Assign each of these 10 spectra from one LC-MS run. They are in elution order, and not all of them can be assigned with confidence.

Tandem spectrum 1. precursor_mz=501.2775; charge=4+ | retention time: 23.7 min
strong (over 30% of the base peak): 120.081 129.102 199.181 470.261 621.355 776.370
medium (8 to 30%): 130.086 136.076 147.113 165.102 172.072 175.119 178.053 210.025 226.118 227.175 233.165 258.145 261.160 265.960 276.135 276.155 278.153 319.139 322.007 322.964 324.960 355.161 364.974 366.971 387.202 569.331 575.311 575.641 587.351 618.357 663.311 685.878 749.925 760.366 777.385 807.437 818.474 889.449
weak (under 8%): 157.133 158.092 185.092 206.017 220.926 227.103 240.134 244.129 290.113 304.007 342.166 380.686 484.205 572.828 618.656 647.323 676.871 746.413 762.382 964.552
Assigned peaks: 147.11 -> y1, 278.15 -> y2, 762.38 -> y7, 572.83 -> y10^2, 621.36 -> y11^2, 685.88 -> y12^2, 749.93 -> y13^2, 807.44 -> y14^2, 261.16 -> b2, 129.10 -> y1-18, 130.09 -> y1-17, 647.32 -> y6-18, 676.87 -> y12-18^2, 746.41 -> b13-18^2, 233.17 -> a2, 120.08 -> imm. F
Proposed peptides:
1) IFQN[Deamidated]KEPLIRPTASQMK [90%]
2) IFQNKEPLIRPTASQMK picked at isotope +1 [5%]

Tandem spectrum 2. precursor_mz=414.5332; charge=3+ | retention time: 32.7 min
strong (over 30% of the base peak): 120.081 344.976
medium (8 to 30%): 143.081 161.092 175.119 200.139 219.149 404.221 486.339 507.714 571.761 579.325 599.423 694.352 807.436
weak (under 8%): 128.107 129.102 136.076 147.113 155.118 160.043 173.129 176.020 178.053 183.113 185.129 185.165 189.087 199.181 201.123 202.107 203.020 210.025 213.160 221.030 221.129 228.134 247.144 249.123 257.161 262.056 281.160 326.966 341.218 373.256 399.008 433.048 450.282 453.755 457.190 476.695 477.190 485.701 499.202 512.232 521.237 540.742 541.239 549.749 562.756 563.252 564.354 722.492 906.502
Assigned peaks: none made
Proposed peptides: no peptide assigned

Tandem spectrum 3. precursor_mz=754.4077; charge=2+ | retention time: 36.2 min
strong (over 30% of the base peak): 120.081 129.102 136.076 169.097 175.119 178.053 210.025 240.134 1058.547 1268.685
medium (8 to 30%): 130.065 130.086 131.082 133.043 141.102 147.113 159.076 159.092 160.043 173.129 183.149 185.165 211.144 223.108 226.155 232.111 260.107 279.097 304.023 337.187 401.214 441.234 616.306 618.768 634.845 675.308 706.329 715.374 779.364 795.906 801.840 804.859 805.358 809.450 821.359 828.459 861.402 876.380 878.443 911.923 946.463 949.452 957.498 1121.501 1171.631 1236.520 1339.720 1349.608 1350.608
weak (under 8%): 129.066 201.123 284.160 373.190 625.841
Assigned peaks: 175.12 -> y1, 401.21 -> y3, 616.31 -> y5, 715.37 -> y6, 828.46 -> y7, 957.50 -> y8, 1058.55 -> y9, 1171.63 -> y10, 1268.69 -> y11, 634.85 -> y11^2, 1339.72 -> y12, 169.10 -> b2, 240.13 -> b3, 337.19 -> b4, 625.84 -> y11-18^2, 141.10 -> a2, 441.23 -> internal PITE
Proposed peptides:
1) PAAPITEIVSQPER [99%]

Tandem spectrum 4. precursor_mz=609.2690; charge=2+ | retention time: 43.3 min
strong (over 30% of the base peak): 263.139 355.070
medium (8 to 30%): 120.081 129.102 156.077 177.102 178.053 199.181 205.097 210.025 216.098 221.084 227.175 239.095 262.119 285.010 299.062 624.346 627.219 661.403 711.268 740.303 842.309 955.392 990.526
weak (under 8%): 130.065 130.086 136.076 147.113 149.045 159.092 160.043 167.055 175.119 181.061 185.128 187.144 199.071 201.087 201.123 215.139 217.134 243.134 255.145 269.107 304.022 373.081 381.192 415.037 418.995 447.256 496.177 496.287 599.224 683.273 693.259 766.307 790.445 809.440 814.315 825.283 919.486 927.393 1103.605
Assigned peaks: 263.14 -> y2, 216.10 -> b2, 711.27 -> b6, 842.31 -> b7, 955.39 -> b8, 199.07 -> b2-17, 693.26 -> b6-18, 825.28 -> b7-17, 683.27 -> a6, 814.32 -> a7, 927.39 -> a8, 496.18 -> internal DDQH, 120.08 -> imm. F
Proposed peptides:
1) SQDDQHMLPF [60%]

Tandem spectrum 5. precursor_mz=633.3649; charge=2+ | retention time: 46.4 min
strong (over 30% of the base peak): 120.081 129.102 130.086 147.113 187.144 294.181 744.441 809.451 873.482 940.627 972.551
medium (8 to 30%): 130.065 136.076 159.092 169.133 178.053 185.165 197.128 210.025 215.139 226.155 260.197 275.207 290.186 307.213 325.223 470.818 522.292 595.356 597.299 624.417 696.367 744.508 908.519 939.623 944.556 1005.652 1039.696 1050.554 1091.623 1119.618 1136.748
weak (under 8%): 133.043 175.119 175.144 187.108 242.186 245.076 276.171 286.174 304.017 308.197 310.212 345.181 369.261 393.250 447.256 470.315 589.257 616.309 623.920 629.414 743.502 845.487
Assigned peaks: 147.11 -> y1, 294.18 -> y2, 393.25 -> y3, 522.29 -> y4, 629.41 -> b5, 744.44 -> b6, 873.48 -> b7, 972.55 -> b8, 1119.62 -> b9, 129.10 -> y1-18, 130.09 -> y1-17, 276.17 -> y2-18, 1091.62 -> y9-18, 845.49 -> a7, 944.56 -> a8, 120.08 -> imm. F
Proposed peptides:
1) RIIFVDEVFK [99%]

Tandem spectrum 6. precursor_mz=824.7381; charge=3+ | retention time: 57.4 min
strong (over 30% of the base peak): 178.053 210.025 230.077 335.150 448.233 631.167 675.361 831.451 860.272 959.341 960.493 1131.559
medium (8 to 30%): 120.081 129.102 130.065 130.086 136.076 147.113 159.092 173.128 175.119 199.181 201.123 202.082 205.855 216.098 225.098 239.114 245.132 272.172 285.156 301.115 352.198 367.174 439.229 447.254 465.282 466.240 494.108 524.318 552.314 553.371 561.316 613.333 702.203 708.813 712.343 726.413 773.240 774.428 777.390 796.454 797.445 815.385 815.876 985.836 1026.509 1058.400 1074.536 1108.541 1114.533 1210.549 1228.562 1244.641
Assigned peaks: 175.12 -> y1, 335.15 -> y2, 448.23 -> y3, 561.32 -> y4, 675.36 -> y5, 774.43 -> y6, 831.45 -> y7, 960.49 -> y8, 1074.54 -> y9, 1131.56 -> y10, 1244.64 -> y11, 201.12 -> b2, 439.23 -> b4, 552.31 -> b5, 712.34 -> b6, 1026.51 -> b9, 1228.56 -> b11, 1114.53 -> y10-17, 815.39 -> y15-18^2, 815.88 -> y15-17^2, 1210.55 -> b11-18, 173.13 -> a2, 524.32 -> a5, 202.08 -> internal SN, 230.08 -> internal NN[Deamidated], 239.11 -> internal TH, 285.16 -> internal LGN, 301.12 -> internal GNE, 352.20 -> internal LTH, 465.28 -> internal LTHL
Proposed peptides:
1) SLTHLC[Carbamidomethyl]LSNN[Deamidated]SLGNEGVNLLC[Carbamidomethyl]R [80%]
2) SLTHLC[Carbamidomethyl]LSN[Deamidated]NSLGNEGVNLLC[Carbamidomethyl]R [15%]

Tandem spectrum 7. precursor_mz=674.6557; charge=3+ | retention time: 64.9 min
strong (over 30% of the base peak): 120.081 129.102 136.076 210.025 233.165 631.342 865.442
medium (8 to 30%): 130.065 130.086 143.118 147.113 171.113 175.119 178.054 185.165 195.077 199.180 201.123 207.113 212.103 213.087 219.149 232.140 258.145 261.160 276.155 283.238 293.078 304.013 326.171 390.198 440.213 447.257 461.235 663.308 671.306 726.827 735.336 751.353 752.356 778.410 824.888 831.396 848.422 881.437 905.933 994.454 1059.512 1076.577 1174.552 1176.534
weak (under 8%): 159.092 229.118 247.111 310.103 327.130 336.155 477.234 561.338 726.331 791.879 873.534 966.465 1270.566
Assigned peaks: none made
Proposed peptides: not identified

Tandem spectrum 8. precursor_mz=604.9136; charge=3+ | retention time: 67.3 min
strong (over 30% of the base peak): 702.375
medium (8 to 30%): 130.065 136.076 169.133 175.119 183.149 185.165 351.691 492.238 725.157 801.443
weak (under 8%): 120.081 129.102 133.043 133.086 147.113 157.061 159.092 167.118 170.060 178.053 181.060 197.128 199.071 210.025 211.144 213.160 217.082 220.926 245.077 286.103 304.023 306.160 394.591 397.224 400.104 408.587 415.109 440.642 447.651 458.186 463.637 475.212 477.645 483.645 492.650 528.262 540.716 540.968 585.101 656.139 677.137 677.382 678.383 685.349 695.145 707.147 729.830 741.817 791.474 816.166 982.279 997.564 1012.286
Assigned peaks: 175.12 -> y1, 306.16 -> y2, 492.24 -> y3, 702.38 -> y5, 351.69 -> y5^2, 801.44 -> y6, 997.56 -> y8, 245.08 -> b2, 585.10 -> b5, 656.14 -> b6, 816.17 -> b7, 1012.29 -> b9, 475.21 -> y3-17, 685.35 -> y5-17, 217.08 -> a2, 169.13 -> internal PV-28, 183.15 -> internal PL-28, 197.13 -> internal PV, 211.14 -> internal PL, 397.22 -> internal PLW, 528.26 -> internal PLWM, 133.04 -> imm. C(cam), 159.09 -> imm. W
Proposed peptides:
1) DESAEAC[Carbamidomethyl]PVVPLWMR with an iron(III) ion in place of three protons (+52.911 Da); the site is not settled [90%]

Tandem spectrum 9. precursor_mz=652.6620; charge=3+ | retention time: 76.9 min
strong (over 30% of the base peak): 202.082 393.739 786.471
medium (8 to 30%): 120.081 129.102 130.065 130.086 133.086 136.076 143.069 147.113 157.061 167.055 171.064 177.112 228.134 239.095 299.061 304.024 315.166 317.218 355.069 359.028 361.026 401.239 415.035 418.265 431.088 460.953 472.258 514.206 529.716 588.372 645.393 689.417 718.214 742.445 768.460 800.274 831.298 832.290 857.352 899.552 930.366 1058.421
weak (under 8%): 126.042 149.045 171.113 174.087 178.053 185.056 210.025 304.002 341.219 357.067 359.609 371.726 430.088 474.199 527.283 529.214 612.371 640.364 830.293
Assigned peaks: 147.11 -> y1, 317.22 -> y3, 418.27 -> y4, 588.37 -> y6, 689.42 -> y7, 786.47 -> y8, 393.74 -> y8^2, 899.55 -> y9, 202.08 -> b2, 315.17 -> b3, 830.29 -> b7, 129.10 -> y1-18, 130.09 -> y1-17, 401.24 -> y4-17, 768.46 -> y8-18, 185.06 -> b2-17, 174.09 -> a2, 171.11 -> internal GL, 228.13 -> internal NL, 341.22 -> internal IVQ, 527.28 -> internal PTGLTG, 136.08 -> imm. Y
Proposed peptides:
1) SNLAYDIVQLPTGLTGIK + an iron(III) ion in place of three protons (+52.911 Da) (site open) [90%]

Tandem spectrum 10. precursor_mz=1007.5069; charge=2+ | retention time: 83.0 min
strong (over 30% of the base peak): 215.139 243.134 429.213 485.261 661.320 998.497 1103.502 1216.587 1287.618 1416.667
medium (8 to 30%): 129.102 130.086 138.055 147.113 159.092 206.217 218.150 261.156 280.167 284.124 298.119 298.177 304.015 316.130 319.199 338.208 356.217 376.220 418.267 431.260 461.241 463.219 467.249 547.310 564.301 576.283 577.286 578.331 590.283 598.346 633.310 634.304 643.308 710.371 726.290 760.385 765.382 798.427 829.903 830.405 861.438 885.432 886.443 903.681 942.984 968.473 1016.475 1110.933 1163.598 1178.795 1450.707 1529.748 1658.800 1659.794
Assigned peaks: 147.11 -> y1, 218.15 -> y2, 319.20 -> y3, 376.22 -> y4, 564.30 -> y6, 885.43 -> y9, 1016.48 -> y10, 1103.50 -> y11, 1216.59 -> y12, 1287.62 -> y13, 1416.67 -> y14, 1529.75 -> y15, 765.38 -> y15^2, 1658.80 -> y16, 829.90 -> y16^2, 886.44 -> y17^2, 942.98 -> y18^2, 243.13 -> b2, 356.22 -> b3, 485.26 -> b4, 598.35 -> b5, 798.43 -> b7, 1450.71 -> b13, 129.10 -> y1-18, 130.09 -> y1-17, 338.21 -> b3-18, 467.25 -> b4-18, 215.14 -> a2, 998.50 -> prec-18^2, 830.41 -> y16^2 13C, 1659.79 -> y16 13C
Proposed peptides:
1) ELLELEALSMAVESTGTAK, carrying a sodium ion in place of a proton (+21.982 Da) at an undetermined site [90%]

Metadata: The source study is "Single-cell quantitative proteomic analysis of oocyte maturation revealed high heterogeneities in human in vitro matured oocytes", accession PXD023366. Sample: Homo sapiens. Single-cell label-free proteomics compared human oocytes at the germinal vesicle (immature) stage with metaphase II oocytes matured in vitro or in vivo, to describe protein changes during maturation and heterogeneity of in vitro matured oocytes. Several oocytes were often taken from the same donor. Conditions of this sample: material: oocyte (single cell); time: metaphase II; treatment: in vitro maturation. The peptides result from digestion with trypsin. The fragmentation method was HCD, and the measurements were made on Q Exactive HF.